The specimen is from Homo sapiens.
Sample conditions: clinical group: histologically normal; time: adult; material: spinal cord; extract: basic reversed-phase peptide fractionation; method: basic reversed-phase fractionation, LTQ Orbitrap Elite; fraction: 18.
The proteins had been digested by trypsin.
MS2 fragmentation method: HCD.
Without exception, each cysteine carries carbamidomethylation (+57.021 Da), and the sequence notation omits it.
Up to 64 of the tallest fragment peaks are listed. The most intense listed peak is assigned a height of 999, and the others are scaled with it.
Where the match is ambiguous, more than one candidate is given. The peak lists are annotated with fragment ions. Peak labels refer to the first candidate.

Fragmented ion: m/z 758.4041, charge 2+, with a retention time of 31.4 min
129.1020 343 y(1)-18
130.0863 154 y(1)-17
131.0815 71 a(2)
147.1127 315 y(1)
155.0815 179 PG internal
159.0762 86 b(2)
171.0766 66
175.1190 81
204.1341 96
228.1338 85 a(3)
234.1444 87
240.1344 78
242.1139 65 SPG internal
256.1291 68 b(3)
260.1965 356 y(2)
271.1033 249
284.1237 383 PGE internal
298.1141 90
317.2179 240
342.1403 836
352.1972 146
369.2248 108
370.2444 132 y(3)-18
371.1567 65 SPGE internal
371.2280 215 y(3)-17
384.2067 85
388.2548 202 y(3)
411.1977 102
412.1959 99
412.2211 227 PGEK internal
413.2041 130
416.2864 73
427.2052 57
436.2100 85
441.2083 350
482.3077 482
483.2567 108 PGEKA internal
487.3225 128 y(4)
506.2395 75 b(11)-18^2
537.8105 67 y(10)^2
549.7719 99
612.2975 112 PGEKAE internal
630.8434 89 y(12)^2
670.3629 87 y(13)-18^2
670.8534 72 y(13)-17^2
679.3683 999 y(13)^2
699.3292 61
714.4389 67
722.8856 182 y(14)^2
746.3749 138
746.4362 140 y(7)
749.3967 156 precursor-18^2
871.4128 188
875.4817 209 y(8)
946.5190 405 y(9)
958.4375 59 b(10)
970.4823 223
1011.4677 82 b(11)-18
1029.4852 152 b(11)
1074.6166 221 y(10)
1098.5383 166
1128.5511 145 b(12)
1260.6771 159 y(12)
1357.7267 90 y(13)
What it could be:
  ASPGEKAESTAVQLK [99%]
PTMs: none; Molecular formula: C64H110N18O24; Cleavages seen: 12 of 14; Species: Homo sapiens; Order not shown by the fragments: G4-E5, S9-T10